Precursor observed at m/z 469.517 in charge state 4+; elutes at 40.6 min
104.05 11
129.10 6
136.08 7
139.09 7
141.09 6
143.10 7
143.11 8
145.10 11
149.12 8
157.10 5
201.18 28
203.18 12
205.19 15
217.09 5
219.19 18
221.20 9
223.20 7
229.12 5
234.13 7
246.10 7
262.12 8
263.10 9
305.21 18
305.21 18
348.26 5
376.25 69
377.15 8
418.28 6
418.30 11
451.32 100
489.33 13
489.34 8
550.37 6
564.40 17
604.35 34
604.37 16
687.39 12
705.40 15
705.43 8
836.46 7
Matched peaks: y1 +K(+304.21) (451.32), y2 +I (564.40), b1 +(+304.21)-A (376.25), b2 +L (489.33), b3 +D (604.35), b4 +T (705.40), b5 +M (836.46), b4-H2O (687.39), a1 (348.26), internal FD (263.10), imm(M) (104.05), cleaved tag (305.21)
Possible identities:
1. (+304.21)-ALDTMNFDVIK(+304.21) - 0.99
Modifications: an iTRAQ 8-plex tag on the N-terminus and an iTRAQ 8-plex tag on K11
Chemical formula: C70[13C]14H139N19[15N]2O24S
Calculated monoisotopic mass: 1874.0433 Da
Share of listed intensity explained: 54%
Cleavages seen: 7 of 10
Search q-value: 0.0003
Precursor neutral mass: 1874.039 Da

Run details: The sample was prepared from Felis catus. Sample conditions: time: 7 days post-infection. Cleaved with trypsin. The instrument was TripleTOF 5600.